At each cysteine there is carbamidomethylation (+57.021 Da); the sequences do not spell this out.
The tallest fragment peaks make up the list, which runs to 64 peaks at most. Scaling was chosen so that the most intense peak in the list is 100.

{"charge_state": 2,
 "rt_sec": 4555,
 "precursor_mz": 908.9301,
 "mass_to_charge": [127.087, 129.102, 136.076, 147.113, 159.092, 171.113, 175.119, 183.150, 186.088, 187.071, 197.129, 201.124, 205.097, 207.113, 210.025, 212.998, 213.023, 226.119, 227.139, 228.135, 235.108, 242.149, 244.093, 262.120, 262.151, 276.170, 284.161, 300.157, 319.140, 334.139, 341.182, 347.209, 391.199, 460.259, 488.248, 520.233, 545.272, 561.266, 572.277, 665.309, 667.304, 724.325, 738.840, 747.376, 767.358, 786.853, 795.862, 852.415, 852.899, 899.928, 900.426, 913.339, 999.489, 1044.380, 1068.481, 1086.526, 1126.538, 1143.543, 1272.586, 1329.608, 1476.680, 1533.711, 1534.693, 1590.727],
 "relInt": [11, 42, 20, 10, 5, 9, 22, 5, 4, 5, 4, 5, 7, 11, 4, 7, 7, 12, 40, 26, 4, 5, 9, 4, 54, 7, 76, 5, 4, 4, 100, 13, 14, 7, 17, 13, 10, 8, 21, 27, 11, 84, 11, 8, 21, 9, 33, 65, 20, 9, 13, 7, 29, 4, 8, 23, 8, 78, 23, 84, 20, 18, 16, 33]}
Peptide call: (ac)-ALGGFGEGSFKGFEESR, 99%
Mods: acetylation on the N-terminus; Elemental formula: C81H117N21O27; Calculated monoisotopic mass: 1815.8428 Da; Mass error: +1.6 ppm; Intensity explained: 82%; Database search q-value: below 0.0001; Protein match: t-SNARE coiled-coil homology domain-containing protein (DPMN_160642, A0A9D4EN82); Species: Dreissena polymorpha; Neutral mass: 1815.846 Da
Peak assignments: 171.113 (int. LG), 175.119 (y1), 187.071 (int. GE), 205.097 (int. GF), 207.113 (int. SF-CO), 227.139 (b2), 228.135 (int. LGG), 235.108 (int. SF), 244.093 (int. GEG), 262.120 (int. GGF), 262.151 (y2), 276.170 (int. FK), 284.161 (b3), 319.140 (int. GGFG), 334.139 (int. FGE), 341.182 (b4), 391.199 (y3), 460.259 (a5), 488.248 (b5), 520.233 (y4), 545.272 (b6), 572.277 (y10++), 665.309 (y12++), 667.304 (y5), 724.325 (y6), 738.840 (y13++), 767.358 (y14++), 786.853 (y15-H2O++), 795.862 (y15++), 852.415 (y7), 899.928 (parent-H2O++), 900.426 (parent-NH3++), 999.489 (y8), 1086.526 (y9), 1143.543 (y10), 1272.586 (y11), 1329.608 (y12), 1476.680 (y13), 1533.711 (y14), 1590.727 (y15)

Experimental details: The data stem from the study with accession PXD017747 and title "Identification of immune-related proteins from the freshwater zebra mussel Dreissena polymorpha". The sample analysed here came from Dreissena polymorpha. Peptides were produced with trypsin as the protease. Instrument for these spectra: Q Exactive HF.